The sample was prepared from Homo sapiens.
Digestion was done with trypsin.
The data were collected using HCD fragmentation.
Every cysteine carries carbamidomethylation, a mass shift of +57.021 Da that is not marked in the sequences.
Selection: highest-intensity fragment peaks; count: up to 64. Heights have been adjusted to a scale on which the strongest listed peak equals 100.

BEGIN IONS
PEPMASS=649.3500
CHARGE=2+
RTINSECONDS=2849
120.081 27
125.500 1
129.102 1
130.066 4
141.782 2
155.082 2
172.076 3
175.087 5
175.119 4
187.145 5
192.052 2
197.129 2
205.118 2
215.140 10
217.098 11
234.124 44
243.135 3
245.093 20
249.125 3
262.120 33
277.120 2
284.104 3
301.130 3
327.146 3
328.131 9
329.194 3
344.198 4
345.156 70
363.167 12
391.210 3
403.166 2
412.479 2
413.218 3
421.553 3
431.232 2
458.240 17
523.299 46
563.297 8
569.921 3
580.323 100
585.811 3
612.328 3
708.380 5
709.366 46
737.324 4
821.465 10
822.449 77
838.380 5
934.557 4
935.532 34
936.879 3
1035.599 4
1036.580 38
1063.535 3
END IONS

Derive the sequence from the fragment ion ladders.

The precursor ion (m/z 649.3500, charge 2+) has a neutral mass of 1296.685 Da.

y ladder (C-terminus first), start = water + proton (19.018):
y1 175.119: +156.101 = R
y3 329.194: +154.075 = a gap that could be G + P
y5 523.299: +194.105 = possibly P + P
y6 580.323: +57.024 = G
y7 709.366: +129.043 = possibly E
y8 822.449: +113.083 = L/I
y9 935.532: +113.083 = L/I
y10 1036.580: +101.048 = T
Step from the last y ion to MH+: 261.11 = a gap that could be F + N

Beginning at a proton (1.007), read the b ions from the N-terminus:
b2 262.120: +261.113 = a gap that could be F + N
b3 363.167: +101.047 = T

From these steps alone: <gap 261.113>TLL<gap 129.043>G<gap 194.105><gap 154.075>R. L = Leu or Ile.

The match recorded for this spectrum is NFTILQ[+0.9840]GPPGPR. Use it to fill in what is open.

NF accounts for the 261.113 gap (calc. 261.111).
Q[+0.9840] accounts for the 129.043 gap (calc. 129.043).
PP accounts for the 194.105 gap (calc. 194.106).
GP accounts for the 154.075 gap (calc. 154.074).
Its calculated mass is 1296.683 Da, and the precursor gives 1296.685.

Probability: 0.99
Annotated peaks: 120.08 (imm. F), 155.08 (GP internal), 175.12 (y1), 187.15 (TI-CO internal), 197.13 (TI-H2O internal), 215.14 (TI internal), 234.12 (a2), 243.14 (LQ[+0.9840] internal), 245.09 (b2-NH3), 249.13 (FT internal), 262.12 (b2), 329.19 (y3), 345.16 (b3-H2O), 363.17 (b3), 458.24 (b4-H2O), 523.30 (y5), 563.30 (y6-NH3), 580.32 (y6), 709.37 (y7), 822.45 (y8), 935.53 (y9), 1036.58 (y10)